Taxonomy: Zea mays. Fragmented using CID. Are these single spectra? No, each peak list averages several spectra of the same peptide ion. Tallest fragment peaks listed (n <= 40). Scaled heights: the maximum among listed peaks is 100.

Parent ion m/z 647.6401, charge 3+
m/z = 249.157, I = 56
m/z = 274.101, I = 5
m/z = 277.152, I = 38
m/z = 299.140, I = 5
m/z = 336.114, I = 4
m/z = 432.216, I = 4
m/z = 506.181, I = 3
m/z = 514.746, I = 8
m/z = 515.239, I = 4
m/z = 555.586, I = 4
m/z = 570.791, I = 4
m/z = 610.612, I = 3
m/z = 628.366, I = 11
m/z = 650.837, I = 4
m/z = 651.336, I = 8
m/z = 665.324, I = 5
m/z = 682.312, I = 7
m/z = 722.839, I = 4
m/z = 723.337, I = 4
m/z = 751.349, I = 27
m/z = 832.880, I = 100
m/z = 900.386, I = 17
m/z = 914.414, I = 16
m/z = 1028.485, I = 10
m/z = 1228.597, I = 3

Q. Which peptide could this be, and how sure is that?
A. {"LYYGDTSLKSMSYQER": "almost certain, 99%"}

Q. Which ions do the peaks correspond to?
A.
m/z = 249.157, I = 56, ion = a2
m/z = 274.101, I = 5, ion = int. GDT
m/z = 277.152, I = 38, ion = b2
m/z = 299.140, I = 5, ion = unknown
m/z = 336.114, I = 4, ion = int. YGD
m/z = 432.216, I = 4, ion = y3
m/z = 506.181, I = 3, ion = unknown
m/z = 514.746, I = 8, ion = y8²⁺
m/z = 515.239, I = 4, ion = y8²⁺+i
m/z = 555.586, I = 4, ion = y14³⁺
m/z = 570.791, I = 4, ion = unknown
m/z = 610.612, I = 3, ion = unknown
m/z = 628.366, I = 11, ion = unknown
m/z = 650.837, I = 4, ion = unknown
m/z = 651.336, I = 8, ion = unknown
m/z = 665.324, I = 5, ion = y11²⁺
m/z = 682.312, I = 7, ion = y5
m/z = 722.839, I = 4, ion = y12²⁺
m/z = 723.337, I = 4, ion = y12²⁺+i
m/z = 751.349, I = 27, ion = y13²⁺
m/z = 832.880, I = 100, ion = y14²⁺
m/z = 900.386, I = 17, ion = y7
m/z = 914.414, I = 16, ion = y15²⁺
m/z = 1028.485, I = 10, ion = y8
m/z = 1228.597, I = 3, ion = y10